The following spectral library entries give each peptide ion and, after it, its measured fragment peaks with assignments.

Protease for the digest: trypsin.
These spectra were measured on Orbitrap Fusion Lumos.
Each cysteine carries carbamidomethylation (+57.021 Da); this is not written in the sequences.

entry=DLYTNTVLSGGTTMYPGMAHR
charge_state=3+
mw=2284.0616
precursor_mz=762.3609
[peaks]
104.05 = 3 "immonium M"; 129.10 = 2; 136.08 = 44 "immonium Y"; 150.06 = 4;
159.09 = 2; 173.13 = 3; 175.12 = 9 "y1"; 183.11 = 3;
185.17 = 2; 188.10 = 1 "TN-CO internal"; 192.10 = 2; 198.09 = 3 "TN-H2O internal";
201.12 = 40 "a2"; 202.08 = 2 "SGG internal"; 216.10 = 8 "TN internal"; 229.12 = 16 "b2";
229.14 = 1; 237.12 = 2 "YT-CO internal"; 247.11 = 2 "YT-H2O internal"; 252.14 = 1;
265.12 = 4 "YT internal"; 297.16 = 3 "NTV-H2O internal"; 299.13 = 5 "TNT-H2O internal"; 303.13 = 1 "SGGT internal";
312.18 = 3 "y2"; 315.17 = 3 "NTV internal"; 317.15 = 5 "TNT internal"; 347.16 = 1;
368.16 = 1; 371.19 = 3; 379.16 = 2 "YTN internal"; 383.21 = 4 "y3";
392.18 = 3 "b3"; 398.20 = 6; 416.21 = 3; 462.20 = 3;
475.22 = 2 "b4-H2O"; 480.21 = 3 "YTNT internal"; 493.23 = 2 "b4"; 494.22 = 2 "PGMAH internal";
514.25 = 3 "y4"; 517.21 = 2; 561.26 = 3; 571.28 = 13 "y5";
608.29 = 2; 651.30 = 5 "y6-NH3"; 668.33 = 100 "y6"; 683.30 = 2 "y13^2";
690.31 = 2 "b6-H2O"; 708.32 = 1 "b6"; 772.36 = 2; 789.38 = 4 "y15^2";
814.37 = 2 "y7-NH3"; 831.39 = 29 "y7"; 962.43 = 18 "y8"; 1063.48 = 14 "y9";
1065.48 = 2; 1164.52 = 4 "y10"; 1221.54 = 8 "y11"; 1278.57 = 15 "y12";
1280.58 = 3; 1365.60 = 27 "y13"; 1478.68 = 19 "y14"; 1480.67 = 2
ID confidence: high, 99%

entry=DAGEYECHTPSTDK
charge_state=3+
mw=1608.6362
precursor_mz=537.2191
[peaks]
102.05 = 8 "immonium E"; 110.07 = 6 "immonium H"; 115.09 = 5; 129.10 = 9 "y1-H2O";
130.09 = 9 "y1-NH3"; 136.08 = 23 "immonium Y"; 141.07 = 15; 143.08 = 4;
147.11 = 10 "y1"; 159.08 = 100 "a2"; 175.12 = 8; 185.16 = 4;
187.07 = 37 "b2"; 244.09 = 8 "b3"; 262.14 = 8 "y2"; 274.19 = 19;
279.13 = 7; 293.11 = 9 "EY internal"; 298.10 = 6 "CH internal"; 310.13 = 5;
336.15 = 4; 350.13 = 4 "GEY internal"; 359.16 = 4; 363.18 = 6 "y3";
403.23 = 8; 425.21 = 7; 438.70 = 5; 439.20 = 6;
450.22 = 6 "y4"; 464.20 = 4 "y8-H2O^2"; 473.21 = 7 "y8^2"; 501.24 = 6;
519.72 = 4; 520.21 = 5; 532.27 = 27; 547.27 = 44 "y5";
601.25 = 5; 637.27 = 47; 637.27 = 19; 643.30 = 6;
648.32 = 23 "y6"; 661.31 = 52; 675.28 = 6 "y11-NH3^2"; 683.78 = 5 "y11^2";
703.30 = 5 "y12-H2O^2"; 703.79 = 9 "y12-NH3^2"; 713.30 = 6; 732.35 = 64;
734.32 = 27; 748.28 = 5; 777.37 = 32; 785.39 = 10 "y7";
803.39 = 36; 805.36 = 70; 860.37 = 11; 874.43 = 17;
876.41 = 8; 877.30 = 5; 904.43 = 4; 945.42 = 10 "y8";
1056.45 = 19 "y9-H2O"; 1219.51 = 14 "y10-H2O"; 1237.51 = 47 "y10"; 1423.57 = 70 "y12"
ID confidence: high, 99%

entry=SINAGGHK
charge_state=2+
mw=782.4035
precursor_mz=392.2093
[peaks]
101.07 = 2; 102.05 = 2; 105.07 = 1; 110.06 = 2;
110.07 = 28 "immonium H"; 116.22 = 1; 120.08 = 4; 120.60 = 1;
128.11 = 5; 129.10 = 7 "y1-H2O"; 130.09 = 3 "y1-NH3"; 132.08 = 1;
147.11 = 5 "y1"; 156.08 = 4; 158.09 = 3; 166.09 = 4;
167.09 = 3 "GH-CO internal"; 173.13 = 100 "a2"; 173.98 = 1; 175.12 = 5;
178.21 = 2; 179.09 = 2; 181.82 = 2; 186.13 = 1;
195.09 = 2 "GH internal"; 197.10 = 2; 201.12 = 9 "b2"; 207.09 = 2;
221.10 = 3; 224.11 = 2; 226.16 = 2; 234.10 = 3;
235.12 = 2; 241.08 = 2; 244.17 = 6; 249.10 = 3;
252.11 = 5 "GGH internal"; 266.16 = 5 "y2-H2O"; 278.12 = 2; 284.17 = 11 "y2";
306.16 = 2; 307.13 = 2; 315.17 = 3 "b3"; 341.19 = 4 "y3";
380.20 = 2 "y4-H2O"; 385.79 = 2; 389.20 = 3; 398.21 = 13 "y4";
409.20 = 6; 420.16 = 5; 437.18 = 11; 451.24 = 2;
455.20 = 5; 469.25 = 12 "y5"; 548.26 = 5; 565.28 = 4;
566.27 = 11 "y6-NH3"; 583.29 = 37 "y6"
ID confidence: high, 99%